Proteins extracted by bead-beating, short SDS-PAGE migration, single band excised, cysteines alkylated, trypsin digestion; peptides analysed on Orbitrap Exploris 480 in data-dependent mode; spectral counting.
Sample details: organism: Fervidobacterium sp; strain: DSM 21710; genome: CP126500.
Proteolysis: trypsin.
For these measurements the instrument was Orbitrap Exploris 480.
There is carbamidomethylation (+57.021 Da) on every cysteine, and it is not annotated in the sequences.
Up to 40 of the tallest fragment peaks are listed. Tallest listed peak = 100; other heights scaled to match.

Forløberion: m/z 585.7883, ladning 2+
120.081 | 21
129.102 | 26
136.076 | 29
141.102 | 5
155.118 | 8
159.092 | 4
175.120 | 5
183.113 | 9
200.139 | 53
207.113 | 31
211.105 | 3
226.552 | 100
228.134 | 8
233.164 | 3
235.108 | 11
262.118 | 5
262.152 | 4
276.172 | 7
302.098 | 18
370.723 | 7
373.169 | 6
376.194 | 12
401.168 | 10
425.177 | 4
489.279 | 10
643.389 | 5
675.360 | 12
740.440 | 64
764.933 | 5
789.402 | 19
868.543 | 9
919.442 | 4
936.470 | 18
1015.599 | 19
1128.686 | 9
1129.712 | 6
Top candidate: AYFNWINSR (prob. 99%)
Chemical formula: C55H75N15O14
Theoretical neutral mass: 1169.5618 Da
Precursor error: +0.2 ppm
Bond coverage: 7 of 8
Protein match: ABC transporter substrate-binding protein (ENT72_00375, A0A172T2G0)
Protein positions: 53-61
Measured neutral mass: 1169.562 Da
Order taken from the database: A1-Y2
Peak labels: 207.113 a2; 136.076 Imm-Y; 120.081 Imm-F; 789.402 y6; 936.470 y7; 675.360 y5; 376.194 y3; 235.108 b2; 489.279 y4; 175.120 y1; 159.092 Imm-W; 919.442 y7-NH3; 262.152 y2
Apparently also in the isolation window: NIGDEVIFKPGGIIQR, charge 3, m/z 586.00; its peaks: 228.134 b2; 643.389 y6; 740.440 y7; 868.543 y8; 1128.686 y10